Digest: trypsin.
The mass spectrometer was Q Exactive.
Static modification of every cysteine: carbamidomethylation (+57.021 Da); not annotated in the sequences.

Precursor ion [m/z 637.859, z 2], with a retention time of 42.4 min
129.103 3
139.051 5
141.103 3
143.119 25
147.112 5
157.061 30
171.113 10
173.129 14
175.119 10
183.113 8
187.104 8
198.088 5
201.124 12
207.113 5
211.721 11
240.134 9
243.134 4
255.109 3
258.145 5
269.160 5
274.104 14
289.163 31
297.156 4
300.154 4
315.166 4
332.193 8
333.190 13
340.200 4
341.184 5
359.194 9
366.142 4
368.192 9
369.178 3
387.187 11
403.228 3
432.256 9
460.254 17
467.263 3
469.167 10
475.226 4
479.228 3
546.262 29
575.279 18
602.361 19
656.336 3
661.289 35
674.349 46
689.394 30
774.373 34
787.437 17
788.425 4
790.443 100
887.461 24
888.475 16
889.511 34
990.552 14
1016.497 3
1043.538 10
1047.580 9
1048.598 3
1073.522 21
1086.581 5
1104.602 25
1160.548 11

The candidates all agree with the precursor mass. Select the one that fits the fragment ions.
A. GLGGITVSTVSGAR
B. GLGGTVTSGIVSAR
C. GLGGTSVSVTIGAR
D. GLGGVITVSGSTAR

Choose B, GLGGTVTSGIVSAR. A count of matched b and y ions gives 5 for A, 11 for B, 6 for C and 5 for D.

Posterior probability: 0.99
Peaks accounted for:
y1: 175.12
y3: 333.19
y4: 432.26
y6: 602.36
y7: 689.39
y8: 790.44
y9: 889.51
y10: 990.55
y11: 1047.58
y12: 1104.60
b2: 171.11
y12-H2O: 1086.58
b5-H2O: 368.19
b6-H2O: 467.26
a2: 143.12
GTV-H2O internal: 240.13
GTV internal: 258.15
GGTV internal: 315.17
GTVT internal: 359.19